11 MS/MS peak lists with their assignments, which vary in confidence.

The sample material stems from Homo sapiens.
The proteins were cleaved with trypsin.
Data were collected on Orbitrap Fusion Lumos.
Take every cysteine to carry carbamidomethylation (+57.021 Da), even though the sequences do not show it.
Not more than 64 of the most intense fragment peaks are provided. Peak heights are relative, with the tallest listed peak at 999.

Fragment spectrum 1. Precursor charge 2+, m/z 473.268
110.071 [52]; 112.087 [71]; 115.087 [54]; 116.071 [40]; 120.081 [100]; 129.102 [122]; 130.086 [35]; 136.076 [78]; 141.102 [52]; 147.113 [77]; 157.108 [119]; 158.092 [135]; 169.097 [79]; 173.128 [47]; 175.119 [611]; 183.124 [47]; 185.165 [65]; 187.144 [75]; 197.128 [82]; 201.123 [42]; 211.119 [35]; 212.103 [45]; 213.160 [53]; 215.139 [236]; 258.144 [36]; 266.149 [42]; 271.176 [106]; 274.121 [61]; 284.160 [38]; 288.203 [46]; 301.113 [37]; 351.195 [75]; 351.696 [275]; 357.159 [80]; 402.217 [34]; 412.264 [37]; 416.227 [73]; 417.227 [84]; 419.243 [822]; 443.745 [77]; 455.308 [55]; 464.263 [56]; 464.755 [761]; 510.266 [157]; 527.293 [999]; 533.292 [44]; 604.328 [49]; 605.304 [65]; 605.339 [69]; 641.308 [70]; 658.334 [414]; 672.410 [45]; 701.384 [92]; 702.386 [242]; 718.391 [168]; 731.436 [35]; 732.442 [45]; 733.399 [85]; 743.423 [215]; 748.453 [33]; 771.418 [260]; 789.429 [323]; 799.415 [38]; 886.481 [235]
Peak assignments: 527.293 b5, 419.243 y3, 464.755 prec-NH3++, 175.119 y1, 658.334 b6, 789.429 y7, 771.418 b7, 743.423 a7, 718.391 y6, 510.266 b5-NH3, 158.092 y1-NH3, 157.108 y1-H2O, 271.176 y2-NH3, 112.087 immonium R-NH3, 641.308 b6-NH3, 605.304 y5, 464.263 prec-H2O++, 288.203 y2, 412.264 b4, 211.119 b2-NH3, 402.217 y3-NH3
Top candidate: RAIADMLR [99%]
Mods: none; Elemental formula: C39H72N14O11S; Precursor neutral mass: 944.521 Da

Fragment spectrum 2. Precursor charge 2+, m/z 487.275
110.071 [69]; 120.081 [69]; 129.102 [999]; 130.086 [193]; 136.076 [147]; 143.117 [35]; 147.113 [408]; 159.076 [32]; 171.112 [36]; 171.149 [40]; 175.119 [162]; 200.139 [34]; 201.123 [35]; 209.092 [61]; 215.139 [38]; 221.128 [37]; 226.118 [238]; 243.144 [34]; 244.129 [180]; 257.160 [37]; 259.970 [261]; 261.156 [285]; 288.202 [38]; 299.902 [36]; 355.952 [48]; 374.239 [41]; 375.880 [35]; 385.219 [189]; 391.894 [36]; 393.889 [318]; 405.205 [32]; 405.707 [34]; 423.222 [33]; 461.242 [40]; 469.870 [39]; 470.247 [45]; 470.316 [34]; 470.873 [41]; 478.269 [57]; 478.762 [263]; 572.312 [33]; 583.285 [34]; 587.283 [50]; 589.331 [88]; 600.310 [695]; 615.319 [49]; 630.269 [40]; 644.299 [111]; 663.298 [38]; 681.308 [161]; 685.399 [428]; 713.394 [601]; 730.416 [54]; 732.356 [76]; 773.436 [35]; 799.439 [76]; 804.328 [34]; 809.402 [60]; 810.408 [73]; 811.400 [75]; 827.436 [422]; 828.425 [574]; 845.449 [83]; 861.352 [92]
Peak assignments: 129.102 y1-H2O, 713.394 b6, 828.425 y8-NH3, 685.399 a6, 827.436 b8, 147.113 y1, 261.156 y3, 478.762 prec-NH3++, 130.086 y1-NH3, 244.129 y3-NH3, 644.299 y6-NH3, 845.449 y8, 799.439 a8, 810.408 b8-NH3, 478.269 prec-H2O++, 405.707 b8-NH3++, 243.144 y3-H2O
Top candidate: KIARDEGGK [70%]; RIDTNLNK [10%]; something else [20%]
Precursor neutral mass: 972.535 Da

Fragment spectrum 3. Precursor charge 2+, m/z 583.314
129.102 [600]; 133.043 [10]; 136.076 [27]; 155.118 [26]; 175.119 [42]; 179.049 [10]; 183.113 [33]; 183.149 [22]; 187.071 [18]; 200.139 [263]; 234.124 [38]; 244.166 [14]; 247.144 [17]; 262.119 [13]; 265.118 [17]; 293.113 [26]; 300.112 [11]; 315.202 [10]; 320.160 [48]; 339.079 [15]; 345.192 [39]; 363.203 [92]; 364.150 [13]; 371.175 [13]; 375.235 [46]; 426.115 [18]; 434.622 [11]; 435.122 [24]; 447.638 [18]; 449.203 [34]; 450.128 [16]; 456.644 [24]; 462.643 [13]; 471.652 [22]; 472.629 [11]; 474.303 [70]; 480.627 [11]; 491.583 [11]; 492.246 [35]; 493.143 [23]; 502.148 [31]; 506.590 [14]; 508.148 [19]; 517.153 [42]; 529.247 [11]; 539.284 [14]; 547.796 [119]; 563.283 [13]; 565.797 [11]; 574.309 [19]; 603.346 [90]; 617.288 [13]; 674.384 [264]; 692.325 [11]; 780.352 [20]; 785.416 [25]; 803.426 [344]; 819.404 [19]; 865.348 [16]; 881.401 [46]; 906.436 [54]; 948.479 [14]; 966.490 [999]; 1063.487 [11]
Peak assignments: 966.490 y8, 803.426 y7, 674.384 y6, 200.139 b2, 547.796 y9++, 363.203 b3, 603.346 y5, 474.303 y4, 375.235 y3, 175.119 y1, 345.192 b3-H2O, 492.246 b4, 183.113 b2-NH3, 136.076 immonium Y, 293.113 YE internal, 785.416 y7-H2O, 574.309 prec-H2O++, 265.118 YE-CO internal, 539.284 y9-NH3++, 948.479 y8-H2O, 364.150 YEA internal, 563.283 b5, 692.325 b6
Top candidate: AKYEAEVSLR [99%]
Mods: none; Elemental formula: C51H84N14O17; Precursor neutral mass: 1164.613 Da

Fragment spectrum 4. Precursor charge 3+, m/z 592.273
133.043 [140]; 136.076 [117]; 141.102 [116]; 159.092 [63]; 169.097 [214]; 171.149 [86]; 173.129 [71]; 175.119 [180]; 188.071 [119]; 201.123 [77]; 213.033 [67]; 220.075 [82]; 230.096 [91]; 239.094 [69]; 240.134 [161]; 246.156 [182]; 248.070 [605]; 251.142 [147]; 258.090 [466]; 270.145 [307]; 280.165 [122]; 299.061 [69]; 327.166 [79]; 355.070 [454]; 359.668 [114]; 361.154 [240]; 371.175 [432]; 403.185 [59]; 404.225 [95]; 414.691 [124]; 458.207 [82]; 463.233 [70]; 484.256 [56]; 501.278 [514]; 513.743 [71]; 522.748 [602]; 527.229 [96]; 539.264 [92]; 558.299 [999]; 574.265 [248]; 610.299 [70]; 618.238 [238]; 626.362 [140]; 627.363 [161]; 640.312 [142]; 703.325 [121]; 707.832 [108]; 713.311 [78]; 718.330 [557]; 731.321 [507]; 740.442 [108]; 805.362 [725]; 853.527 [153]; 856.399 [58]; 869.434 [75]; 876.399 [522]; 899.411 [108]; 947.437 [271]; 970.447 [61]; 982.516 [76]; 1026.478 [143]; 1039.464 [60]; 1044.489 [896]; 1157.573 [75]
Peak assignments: 558.299 y6, 1044.489 y11, 805.362 y8, 248.070 b2, 522.748 y11++, 718.330 y7, 876.399 y9, 501.278 y5, 731.321 b6, 258.090 PC internal, 371.175 CLP internal, 947.437 y10, 361.154 b3, 618.238 b5, 169.097 PA internal, 246.156 y2, 175.119 y1, 240.134 PAA internal, 251.142 y5++, 1026.478 y11-H2O, 133.043 immonium C(cam), 703.325 a6, 141.102 PA-CO internal, 359.668 y7++, 707.832 y14++, 899.411 b8, 404.225 y4, 539.264 PCLPA internal, 230.096 PC-CO internal, 220.075 a2, 458.207 b4, 327.166 PAAS internal, 713.311 b6-H2O, 1157.573 y12, 513.743 y11-H2O++, 610.299 PCLPAA internal, 970.447 b9, 1039.464 b10-H2O, 403.185 y8++, 484.256 y5-NH3
Top candidate: SCLPCLPAASCGPSAAR [99%]
Mods: only the fixed ones; Elemental formula: C71H119N23O24S3; Precursor neutral mass: 1773.797 Da

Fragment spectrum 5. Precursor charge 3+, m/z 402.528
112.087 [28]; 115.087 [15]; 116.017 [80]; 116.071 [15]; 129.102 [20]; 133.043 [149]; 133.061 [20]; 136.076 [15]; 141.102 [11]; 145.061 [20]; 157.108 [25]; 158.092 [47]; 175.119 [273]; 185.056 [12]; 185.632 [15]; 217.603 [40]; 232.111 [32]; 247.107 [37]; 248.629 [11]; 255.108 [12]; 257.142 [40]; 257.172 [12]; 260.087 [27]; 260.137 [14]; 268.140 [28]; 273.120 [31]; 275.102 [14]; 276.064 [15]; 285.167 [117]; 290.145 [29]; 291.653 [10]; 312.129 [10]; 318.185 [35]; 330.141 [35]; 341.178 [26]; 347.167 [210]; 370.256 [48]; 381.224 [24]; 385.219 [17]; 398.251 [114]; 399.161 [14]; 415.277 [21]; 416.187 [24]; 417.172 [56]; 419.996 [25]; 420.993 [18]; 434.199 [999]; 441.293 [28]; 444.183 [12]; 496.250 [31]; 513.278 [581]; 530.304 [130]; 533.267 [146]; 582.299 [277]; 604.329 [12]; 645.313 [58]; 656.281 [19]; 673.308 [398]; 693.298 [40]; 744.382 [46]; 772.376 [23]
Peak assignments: 434.199 y4, 513.278 b4, 673.308 b5, 175.119 y1, 347.167 y3, 133.043 immonium C(cam), 533.267 y5, 285.167 b2, 398.251 b3, 645.313 a5, 417.172 y4-NH3, 370.256 a3, 158.092 y1-NH3, 744.382 a6, 217.603 y4++, 693.298 y6, 257.142 b4++, 330.141 y3-NH3, 496.250 b4-NH3, 273.120 y2-NH3, 290.145 y2, 112.087 immonium R-NH3, 268.140 b2-NH3, 260.087 SGD internal, 157.108 y1-H2O, 416.187 y4-H2O, 381.224 b3-NH3, 772.376 b6, 145.061 SG internal, 656.281 b5-NH3, 276.064 DC internal, 257.172 a2, 248.629 b4-NH3++
Top candidate: RQLDCVSGDR [99%]
Mods: only the fixed ones; Elemental formula: C46H80N18O18S; Precursor neutral mass: 1204.562 Da

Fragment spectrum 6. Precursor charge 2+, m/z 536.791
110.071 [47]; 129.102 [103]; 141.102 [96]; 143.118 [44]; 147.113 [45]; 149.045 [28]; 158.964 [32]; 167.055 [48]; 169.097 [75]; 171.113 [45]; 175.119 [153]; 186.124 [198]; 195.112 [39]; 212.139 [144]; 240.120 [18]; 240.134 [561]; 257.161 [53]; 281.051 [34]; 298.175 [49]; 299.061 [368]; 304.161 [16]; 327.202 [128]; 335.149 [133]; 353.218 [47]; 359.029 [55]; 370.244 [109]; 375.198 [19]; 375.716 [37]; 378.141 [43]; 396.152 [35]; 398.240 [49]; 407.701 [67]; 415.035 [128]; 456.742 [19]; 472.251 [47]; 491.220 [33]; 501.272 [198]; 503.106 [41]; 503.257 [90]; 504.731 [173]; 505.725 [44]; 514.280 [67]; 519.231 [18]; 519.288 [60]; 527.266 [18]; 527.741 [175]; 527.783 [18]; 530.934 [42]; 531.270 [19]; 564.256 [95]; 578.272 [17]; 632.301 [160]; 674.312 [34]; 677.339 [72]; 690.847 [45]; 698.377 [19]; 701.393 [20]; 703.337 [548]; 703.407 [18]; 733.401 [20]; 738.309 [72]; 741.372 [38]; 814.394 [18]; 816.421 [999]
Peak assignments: 816.421 y7, 240.134 b2-NH3, 703.337 y6, 175.119 y1, 370.244 b3, 257.161 b2, 353.218 b3-NH3, 527.783 prec-H2O++
Top candidate: KQLQEEAAR [65%]; something else [35%]
Precursor neutral mass: 1071.567 Da

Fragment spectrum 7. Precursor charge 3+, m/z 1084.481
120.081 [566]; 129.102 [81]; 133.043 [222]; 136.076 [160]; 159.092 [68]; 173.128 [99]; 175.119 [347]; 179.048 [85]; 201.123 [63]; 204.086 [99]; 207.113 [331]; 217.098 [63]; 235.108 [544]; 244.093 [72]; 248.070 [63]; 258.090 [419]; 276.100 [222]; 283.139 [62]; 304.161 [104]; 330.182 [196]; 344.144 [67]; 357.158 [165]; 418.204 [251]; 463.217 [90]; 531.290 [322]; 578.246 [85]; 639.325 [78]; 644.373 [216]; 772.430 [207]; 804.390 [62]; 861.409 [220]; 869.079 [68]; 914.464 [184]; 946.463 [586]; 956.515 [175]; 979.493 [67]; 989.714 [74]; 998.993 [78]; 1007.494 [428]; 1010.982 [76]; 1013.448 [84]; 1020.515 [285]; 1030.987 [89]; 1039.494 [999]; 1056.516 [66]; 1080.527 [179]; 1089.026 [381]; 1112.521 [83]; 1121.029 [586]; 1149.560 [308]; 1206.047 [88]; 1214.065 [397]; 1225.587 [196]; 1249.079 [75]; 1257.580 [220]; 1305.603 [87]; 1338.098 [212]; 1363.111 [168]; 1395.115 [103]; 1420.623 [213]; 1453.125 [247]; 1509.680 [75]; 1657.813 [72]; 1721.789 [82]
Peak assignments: 1039.494 y18++, 946.463 y16++, 1121.029 y19++, 120.081 immonium F, 235.108 b2, 1007.494 y18-CH4SO++, 1214.065 y20++, 1089.026 y19-CH4SO++, 175.119 y1, 207.113 a2, 531.290 y4, 1149.560 y9, 1020.515 y8, 418.204 y3, 276.100 M(+15.99)Q internal, 133.043 immonium C(cam), 861.409 y14++, 1257.580 y21++, 644.373 y5, 772.430 y6, 1225.587 y21-CH4SO++, 330.182 b3-H2O, 914.464 y16-CH4SO++, 956.515 y8-CH4SO, 1363.111 y23-CH4SO++, 136.076 immonium Y, 304.161 y2, 1395.115 y23++, 173.128 SL-CO internal, 463.217 b4, 1030.987 y18-NH3++, 578.246 b5, 1112.521 y19-NH3++, 639.325 y10++, 1010.982 y17++, 1249.079 y21-NH3++, 244.093 NE internal, 1657.813 y14-CH4SO, 159.092 immonium W, 344.144 LDD internal, 217.098 b2-H2O, 201.123 SL internal, 248.070 CS internal, 804.390 y13++
Top candidate: FSLDDCSWYGEGINSNEKETM(+15.99)QILNER [99%]
Mods: oxidation on M21; Elemental formula: C137H207N37O51S2; Precursor neutral mass: 3250.421 Da

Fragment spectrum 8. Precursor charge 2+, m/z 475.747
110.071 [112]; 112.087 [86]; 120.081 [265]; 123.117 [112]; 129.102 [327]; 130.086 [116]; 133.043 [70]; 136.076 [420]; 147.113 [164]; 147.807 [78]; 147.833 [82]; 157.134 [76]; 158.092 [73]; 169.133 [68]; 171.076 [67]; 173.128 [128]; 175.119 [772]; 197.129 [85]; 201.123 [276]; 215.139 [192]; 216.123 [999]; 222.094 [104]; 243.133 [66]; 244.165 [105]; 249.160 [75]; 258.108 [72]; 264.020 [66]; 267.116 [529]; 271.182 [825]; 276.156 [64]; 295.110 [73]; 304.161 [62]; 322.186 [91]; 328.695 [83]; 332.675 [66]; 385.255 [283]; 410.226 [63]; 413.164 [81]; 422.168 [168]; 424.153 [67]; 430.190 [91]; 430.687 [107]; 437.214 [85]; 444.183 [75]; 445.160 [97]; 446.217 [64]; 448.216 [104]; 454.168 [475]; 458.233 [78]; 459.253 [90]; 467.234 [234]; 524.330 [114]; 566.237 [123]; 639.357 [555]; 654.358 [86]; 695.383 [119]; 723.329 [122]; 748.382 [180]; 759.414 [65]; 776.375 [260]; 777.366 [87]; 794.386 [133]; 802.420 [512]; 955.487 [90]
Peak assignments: 175.119 y1, 639.357 y5-NH3, 267.116 a2, 385.255 y3, 120.081 immonium F, 776.375 b6, 467.234 prec-NH3++, 748.382 a6, 566.237 b4, 112.087 immonium R-NH3, 328.695 y5++, 158.092 y1-NH3, 295.110 b2
Top candidate: FM(+15.99)RDPIR [80%]; something else [20%]
Precursor neutral mass: 949.479 Da

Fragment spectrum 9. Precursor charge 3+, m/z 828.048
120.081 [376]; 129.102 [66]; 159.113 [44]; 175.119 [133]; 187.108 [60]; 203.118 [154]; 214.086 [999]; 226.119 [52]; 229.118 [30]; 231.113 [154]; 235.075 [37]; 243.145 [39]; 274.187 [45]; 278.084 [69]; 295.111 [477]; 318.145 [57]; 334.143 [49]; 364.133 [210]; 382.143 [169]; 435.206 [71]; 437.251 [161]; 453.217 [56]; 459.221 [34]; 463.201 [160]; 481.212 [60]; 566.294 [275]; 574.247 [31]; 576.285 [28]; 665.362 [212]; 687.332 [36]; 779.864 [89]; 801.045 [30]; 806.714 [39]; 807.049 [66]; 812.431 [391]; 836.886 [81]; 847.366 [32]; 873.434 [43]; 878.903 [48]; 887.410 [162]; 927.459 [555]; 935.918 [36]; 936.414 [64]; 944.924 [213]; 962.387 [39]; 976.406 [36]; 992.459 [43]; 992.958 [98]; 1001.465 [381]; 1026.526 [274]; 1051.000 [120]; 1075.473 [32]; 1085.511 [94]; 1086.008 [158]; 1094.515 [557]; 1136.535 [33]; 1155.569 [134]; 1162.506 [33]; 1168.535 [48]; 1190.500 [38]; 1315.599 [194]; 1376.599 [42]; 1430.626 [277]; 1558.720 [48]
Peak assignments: 1094.515 y18++, 927.459 y7, 295.111 b2, 812.431 y6, 1001.465 y16++, 120.081 immonium F, 1430.626 y11, 566.294 y4, 1026.526 y8, 944.924 y15++, 665.362 y5, 364.133 b3-H2O, 1315.599 y10, 382.143 b3, 887.410 y14++, 437.251 y3, 463.201 b4-H2O, 1086.008 y18-NH3++, 231.113 b2-CH4SO, 1155.569 y9, 175.119 y1, 1051.000 y17++, 992.958 y16-NH3++, 1085.511 y18-H2O++, 779.864 y12++, 836.886 y13++, 807.049 prec-CH4SO+++ 13C, 936.414 y15-NH3++, 481.212 b4, 187.108 SV internal, 318.145 b3-CH4SO, 453.217 a4, 334.143 M(+15.99)SV internal, 1558.720 y12, 878.903 y14-NH3++, 274.187 y2, 159.113 SV-CO internal, 992.459 y16-H2O++, 243.145 NK internal, 806.714 prec-CH4SO+++, 235.075 M(+15.99)S internal, 935.918 y15-H2O++, 459.221 DTNK internal, 229.118 LD internal, 576.285 b5-H2O
Top candidate: FM(+15.99)SVLDTNKDCEVDFVEYVR [99%]
Mods: oxidation on M2; Elemental formula: C108H164N26O37S2; Precursor neutral mass: 2481.122 Da

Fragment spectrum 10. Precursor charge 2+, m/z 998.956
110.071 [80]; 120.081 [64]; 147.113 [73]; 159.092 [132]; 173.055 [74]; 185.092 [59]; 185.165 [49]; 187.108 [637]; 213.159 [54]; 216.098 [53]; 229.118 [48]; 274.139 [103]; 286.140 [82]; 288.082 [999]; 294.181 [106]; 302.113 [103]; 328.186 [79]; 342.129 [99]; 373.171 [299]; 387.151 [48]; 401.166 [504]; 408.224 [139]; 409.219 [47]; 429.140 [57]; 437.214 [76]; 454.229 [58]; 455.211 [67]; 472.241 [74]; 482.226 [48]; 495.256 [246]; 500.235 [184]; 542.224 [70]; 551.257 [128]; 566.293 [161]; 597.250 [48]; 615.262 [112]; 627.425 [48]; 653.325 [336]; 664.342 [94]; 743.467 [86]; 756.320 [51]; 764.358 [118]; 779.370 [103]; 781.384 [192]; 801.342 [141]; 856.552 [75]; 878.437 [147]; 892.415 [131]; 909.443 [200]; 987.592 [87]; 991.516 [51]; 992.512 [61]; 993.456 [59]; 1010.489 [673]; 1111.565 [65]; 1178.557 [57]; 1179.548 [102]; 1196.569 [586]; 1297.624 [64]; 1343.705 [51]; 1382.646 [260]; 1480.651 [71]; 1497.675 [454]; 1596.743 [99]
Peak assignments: 288.082 b3, 1010.489 y9, 1196.569 y10, 401.166 b4, 1497.675 y12, 653.325 y6, 373.171 a4, 1382.646 y11, 495.256 y4, 909.443 y8, 781.384 y7, 500.235 b5, 566.293 y5, 801.342 b7, 408.224 y3, 159.092 immonium W, 892.415 y8-NH3, 764.358 y7-NH3, 615.262 b6, 294.181 y2, 302.113 DW internal, 1179.548 y10-NH3, 1596.743 y13, 286.140 GDL internal, 328.186 DLV internal, 173.055 b2, 472.241 a5, 147.113 y1, 1480.651 y12-NH3, 120.081 immonium F, 993.456 y9-NH3, 1178.557 y10-H2O, 213.159 LV internal, 216.098 QS internal, 185.165 LV-CO internal, 597.250 b6-H2O, 229.118 DL internal, 482.226 b5-H2O
Top candidate: DGDLVDWWTQQSASNFK [99%]
Mods: none; Elemental formula: C89H125N23O30; Precursor neutral mass: 1995.897 Da

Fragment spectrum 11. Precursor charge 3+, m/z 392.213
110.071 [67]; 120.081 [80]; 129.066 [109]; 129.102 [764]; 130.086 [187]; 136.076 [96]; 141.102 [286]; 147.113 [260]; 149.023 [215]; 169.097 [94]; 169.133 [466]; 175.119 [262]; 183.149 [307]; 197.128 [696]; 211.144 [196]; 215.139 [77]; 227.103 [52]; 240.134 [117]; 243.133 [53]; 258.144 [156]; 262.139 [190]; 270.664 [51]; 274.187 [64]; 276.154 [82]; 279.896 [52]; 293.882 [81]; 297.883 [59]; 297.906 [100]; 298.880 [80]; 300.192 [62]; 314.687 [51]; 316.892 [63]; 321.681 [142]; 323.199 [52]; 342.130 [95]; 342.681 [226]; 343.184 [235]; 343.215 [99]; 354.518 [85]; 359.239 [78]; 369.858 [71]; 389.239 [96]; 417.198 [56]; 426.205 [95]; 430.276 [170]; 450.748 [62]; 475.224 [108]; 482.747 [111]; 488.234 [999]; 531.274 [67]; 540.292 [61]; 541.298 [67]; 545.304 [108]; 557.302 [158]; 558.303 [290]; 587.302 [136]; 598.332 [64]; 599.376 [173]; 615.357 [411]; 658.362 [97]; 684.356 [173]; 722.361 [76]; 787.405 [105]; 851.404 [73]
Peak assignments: 129.102 y1-H2O, 183.149 a2, 147.113 y1, 211.144 b2, 130.086 y1-NH3, 482.747 y8++, 787.405 y7-CH4SO, 658.362 y6-CH4SO, 426.205 y7++, 354.518 y9+++, 276.154 y4++, 722.361 y6, 851.404 y7, 531.274 y9++, 450.748 y8-CH4SO++, 417.198 y7-H2O++
Top candidate: LPLEGNTM(+15.99)RK [90%]
Mods: oxidation on M8; Elemental formula: C49H87N15O16S; Precursor neutral mass: 1173.617 Da